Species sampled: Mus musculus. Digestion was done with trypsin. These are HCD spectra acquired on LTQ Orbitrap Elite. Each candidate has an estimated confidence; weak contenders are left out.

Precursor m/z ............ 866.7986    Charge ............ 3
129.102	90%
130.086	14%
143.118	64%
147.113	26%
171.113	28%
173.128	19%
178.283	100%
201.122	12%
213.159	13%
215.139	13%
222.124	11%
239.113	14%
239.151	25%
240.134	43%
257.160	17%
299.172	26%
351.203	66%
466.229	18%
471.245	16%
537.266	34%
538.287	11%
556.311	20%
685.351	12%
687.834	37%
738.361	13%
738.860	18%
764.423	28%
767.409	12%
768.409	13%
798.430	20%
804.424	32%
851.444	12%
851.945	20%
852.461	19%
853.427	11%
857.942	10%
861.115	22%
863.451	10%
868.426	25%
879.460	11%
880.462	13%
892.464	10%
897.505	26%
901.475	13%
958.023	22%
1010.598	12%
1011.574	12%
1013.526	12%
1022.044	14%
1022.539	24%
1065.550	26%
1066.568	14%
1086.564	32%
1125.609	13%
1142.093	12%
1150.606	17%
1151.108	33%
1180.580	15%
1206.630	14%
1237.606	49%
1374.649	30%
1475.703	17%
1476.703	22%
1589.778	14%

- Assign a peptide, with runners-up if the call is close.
  GLQKEEIVLLTHGDSVDKVADGFK
Confidence: 0.99
Also possible: none

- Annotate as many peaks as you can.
  y(1)-H2O: 129.102
y(1)-NH3: 130.086
a(2): 143.118
y(1): 147.113
b(2): 171.113
int(IV): 213.159
int(LT): 215.139
int(TH): 239.113
int(QK): 257.160
b(3): 299.172
y(3): 351.203
y(4): 466.229
int(EEIV): 471.245
y(5): 537.266
b(5): 556.311
b(6): 685.351
y(13) 2+: 687.834
y(14) 2+: 738.361
y(14) 2+ iso1: 738.860
y(7): 764.423
b(14) 2+: 767.409
b(7): 798.430
y(16) 2+: 851.444
b(16)-NH3 2+: 851.945
precursor-NH3 3+: 861.115
y(8): 879.460
b(8)-NH3: 880.462
y(17)-NH3 2+: 892.464
b(8): 897.505
b(9): 1010.598
y(19)-NH3 2+: 1013.526
y(19) 2+: 1022.044
b(19)-H2O 2+: 1022.539
y(10): 1065.550
y(20) 2+: 1086.564
y(21)-NH3 2+: 1142.093
y(21) 2+: 1150.606
y(21) 2+ iso1: 1151.108
y(11): 1180.580
y(12): 1237.606
y(13): 1374.649
y(14): 1475.703
y(14) iso1: 1476.703

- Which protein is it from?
  GMP synthase [glutamine-hydrolyzing] (Gmps, Q3THK7), residues 142 to 165.

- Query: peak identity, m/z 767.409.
  The ion b(14) 2+ gives the peak at m/z 767.409; it corresponds to the first 14 residues (GLQKEEIVLLTHGD), charge 2+.

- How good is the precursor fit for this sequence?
  Against the calculated m/z of 866.7973, the error is +1.5 ppm.

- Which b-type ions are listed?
  b2, b3, b5, b6, b7, b8, b9 and b14.